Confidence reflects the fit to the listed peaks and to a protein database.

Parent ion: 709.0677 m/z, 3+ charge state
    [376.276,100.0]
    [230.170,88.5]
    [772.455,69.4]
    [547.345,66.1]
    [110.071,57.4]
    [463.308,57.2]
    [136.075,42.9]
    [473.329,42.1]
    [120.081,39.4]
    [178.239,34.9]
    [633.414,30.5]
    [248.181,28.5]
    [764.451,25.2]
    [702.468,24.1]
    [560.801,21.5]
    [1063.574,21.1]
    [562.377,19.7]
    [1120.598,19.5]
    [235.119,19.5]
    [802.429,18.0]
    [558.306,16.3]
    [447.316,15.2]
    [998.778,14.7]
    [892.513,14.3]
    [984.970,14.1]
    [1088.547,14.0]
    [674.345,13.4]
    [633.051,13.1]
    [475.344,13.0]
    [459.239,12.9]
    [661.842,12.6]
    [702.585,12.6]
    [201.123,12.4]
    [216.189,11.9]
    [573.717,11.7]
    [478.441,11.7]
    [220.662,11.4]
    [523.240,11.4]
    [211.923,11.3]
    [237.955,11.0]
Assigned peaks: {"376.276": "y1", "463.308": "y2", "562.377": "y3", "633.414": "y4", "764.451": "y5", "892.513": "y6", "547.345": "b3", "772.455": "b5", "1063.574": "b7", "1120.598": "b8", "120.081": "immonium F", "136.075": "immonium Y", "230.170": "intact tag"}
Peptide matches:
1) (+229.16)-GFLPQYQGLQMAVSK(+229.16) 0.99
Modified residues: a TMT 6/10/11-plex tag on the N-terminus and a TMT 6/10/11-plex tag on K15
Monoisotopic mass: 2124.1807 Da
Bond coverage: 10 of 14
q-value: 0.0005
Protein's organism: Felis catus

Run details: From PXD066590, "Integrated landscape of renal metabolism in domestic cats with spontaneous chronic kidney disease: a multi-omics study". The sample derives from Felis catus. Conditions of this sample: material: kidney medulla. The protease used was trypsin. The data come from Orbitrap Fusion Lumos.